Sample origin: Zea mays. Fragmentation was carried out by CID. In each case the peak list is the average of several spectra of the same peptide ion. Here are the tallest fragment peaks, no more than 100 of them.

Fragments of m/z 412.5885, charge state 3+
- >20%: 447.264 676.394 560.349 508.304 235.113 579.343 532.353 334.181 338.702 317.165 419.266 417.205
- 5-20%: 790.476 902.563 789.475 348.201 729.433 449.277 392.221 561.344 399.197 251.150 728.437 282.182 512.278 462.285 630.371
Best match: VPHLLPAFTLK (high)
Modifications: none | Chemical formula: C61H98N14O13 | Calculated monoisotopic mass: 1234.7438 Da | Share of listed intensity explained: 83% | Bonds covered: 5 of 10
What each peak is:
235.113,internal-PH
251.150,internal-HL
282.182,internal-LPA
334.181,b3
338.702,y6++
348.201,internal-PHL
417.205,internal-PAFT
419.266,a4
447.264,b4
508.304,y4
532.353,a5
560.349,b5
561.344,y5-H2O
579.343,y5
676.394,y6
728.437,b7
789.475,y7
902.563,y8